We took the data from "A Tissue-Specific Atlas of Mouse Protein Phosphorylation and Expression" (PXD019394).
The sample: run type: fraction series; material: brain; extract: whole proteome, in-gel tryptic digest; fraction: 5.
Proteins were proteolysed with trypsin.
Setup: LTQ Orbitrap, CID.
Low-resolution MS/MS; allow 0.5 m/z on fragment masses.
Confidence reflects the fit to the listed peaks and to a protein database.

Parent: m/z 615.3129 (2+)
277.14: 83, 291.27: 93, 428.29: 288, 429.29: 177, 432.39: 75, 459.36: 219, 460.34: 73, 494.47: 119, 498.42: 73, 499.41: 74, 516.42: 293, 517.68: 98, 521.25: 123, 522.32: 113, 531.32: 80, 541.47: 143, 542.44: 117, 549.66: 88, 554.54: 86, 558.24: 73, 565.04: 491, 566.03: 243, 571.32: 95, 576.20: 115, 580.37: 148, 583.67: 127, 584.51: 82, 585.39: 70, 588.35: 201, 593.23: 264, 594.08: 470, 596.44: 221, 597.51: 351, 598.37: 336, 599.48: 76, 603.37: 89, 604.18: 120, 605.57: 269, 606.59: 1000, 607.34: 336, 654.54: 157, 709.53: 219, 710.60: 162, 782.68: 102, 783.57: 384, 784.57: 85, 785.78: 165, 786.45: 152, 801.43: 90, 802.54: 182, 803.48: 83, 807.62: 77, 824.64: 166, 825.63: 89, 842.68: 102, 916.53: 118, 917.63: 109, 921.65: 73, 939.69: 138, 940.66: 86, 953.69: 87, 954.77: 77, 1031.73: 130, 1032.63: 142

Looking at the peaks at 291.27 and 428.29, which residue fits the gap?
Spacing 137.02 -> histidine (H), residue mass 137.06.

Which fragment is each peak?
291.27 -> y3 +GSK, 428.29 -> y4 +H, 541.47 -> y5 +L, 654.54 -> y6 +L, 916.53 -> y8 +DF, 1031.73 -> y9 +D, 516.42 -> y9++, 565.04 -> y10++ +P, 429.29 -> b4, 802.54 -> b7 +FLL, 939.69 -> b8 +H, 558.24 -> b5-H2O, 921.65 -> b8-H2O, 606.59 -> parent-H2O++, 803.48 -> b7 M+1, 940.66 -> b8 M+1

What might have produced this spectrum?
TPDDFLLHGSK (prob. 99%)

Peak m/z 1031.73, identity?
m/z 1031.73: y9, the last 9 residues (DDFLLHGSK), charge 1+.

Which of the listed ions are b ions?
b4, b7 and b8.

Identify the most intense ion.
Ion: parent-H2O++. m/z: 606.59. Corresponds to the whole peptide after loss of water.